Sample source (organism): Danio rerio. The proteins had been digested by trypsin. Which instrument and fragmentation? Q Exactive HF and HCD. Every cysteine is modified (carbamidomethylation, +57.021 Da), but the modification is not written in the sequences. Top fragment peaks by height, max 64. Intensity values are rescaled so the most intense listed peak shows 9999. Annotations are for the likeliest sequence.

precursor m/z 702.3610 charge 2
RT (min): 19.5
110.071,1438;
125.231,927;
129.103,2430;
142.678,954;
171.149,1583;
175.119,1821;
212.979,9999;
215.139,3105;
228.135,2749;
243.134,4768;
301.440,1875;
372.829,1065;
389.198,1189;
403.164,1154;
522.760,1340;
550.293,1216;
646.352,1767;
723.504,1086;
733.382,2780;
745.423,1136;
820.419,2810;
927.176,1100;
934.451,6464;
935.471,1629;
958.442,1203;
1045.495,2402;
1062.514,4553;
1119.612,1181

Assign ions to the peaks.
175.119: y1, 646.352: y5, 733.382: y6, 820.419: y7, 934.451: y8, 1062.514: y9, 243.134: b2, 1045.495: y9-NH3, 522.760: y9-H2O^2, 215.139: a2, 228.135: internal VQ

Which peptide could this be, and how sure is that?
1. ELVQNSSTEQLR 99%

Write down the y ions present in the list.
y1, y5, y6, y7, y8 and y9.

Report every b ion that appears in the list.
b2.

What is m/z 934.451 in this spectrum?
The ion at m/z 934.451 is y8, corresponding to the last 8 residues (NSSTEQLR), charge 1+.

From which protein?
Dual E2 ubiquitin-conjugating enzyme/E3 ubiquitin-protein ligase BIRC6 isoform X1 (birc6, A0ACD6B748), residues 2019 to 2030.